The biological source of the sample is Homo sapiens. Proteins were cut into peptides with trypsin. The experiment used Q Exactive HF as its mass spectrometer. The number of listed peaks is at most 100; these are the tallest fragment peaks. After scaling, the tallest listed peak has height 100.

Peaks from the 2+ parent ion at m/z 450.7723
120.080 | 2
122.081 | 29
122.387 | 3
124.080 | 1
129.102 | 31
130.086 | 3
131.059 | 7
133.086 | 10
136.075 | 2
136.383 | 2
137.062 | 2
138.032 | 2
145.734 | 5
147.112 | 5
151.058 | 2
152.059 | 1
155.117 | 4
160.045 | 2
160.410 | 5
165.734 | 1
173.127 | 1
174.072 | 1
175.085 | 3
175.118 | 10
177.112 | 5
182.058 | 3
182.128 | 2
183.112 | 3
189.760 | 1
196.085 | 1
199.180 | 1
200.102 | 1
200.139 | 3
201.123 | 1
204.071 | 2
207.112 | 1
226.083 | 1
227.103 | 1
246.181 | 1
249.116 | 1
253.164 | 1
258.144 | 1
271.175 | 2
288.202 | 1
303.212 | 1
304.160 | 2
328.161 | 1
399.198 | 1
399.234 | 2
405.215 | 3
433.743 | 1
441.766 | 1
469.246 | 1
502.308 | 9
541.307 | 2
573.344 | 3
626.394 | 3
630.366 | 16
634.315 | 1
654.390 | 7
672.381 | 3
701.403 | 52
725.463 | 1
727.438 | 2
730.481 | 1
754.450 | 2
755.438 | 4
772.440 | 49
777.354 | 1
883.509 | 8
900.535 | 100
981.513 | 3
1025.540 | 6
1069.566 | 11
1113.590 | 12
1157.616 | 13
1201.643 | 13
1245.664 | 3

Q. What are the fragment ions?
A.
175.118 → y1
303.212 → y2
502.308 → y5
573.344 → y6
630.366 → y7
701.403 → y8
772.440 → y9
200.139 → b2
271.175 → b3
399.234 → b5
182.128 → b2-H2O
183.112 → b2-NH3
253.164 → b3-H2O
441.766 → precursor-H2O++
900.535 → precursor
200.102 → AAG internal

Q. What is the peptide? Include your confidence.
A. KAAGAGAAKR
Match probability: 0.99

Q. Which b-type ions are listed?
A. b2, b3 and b5.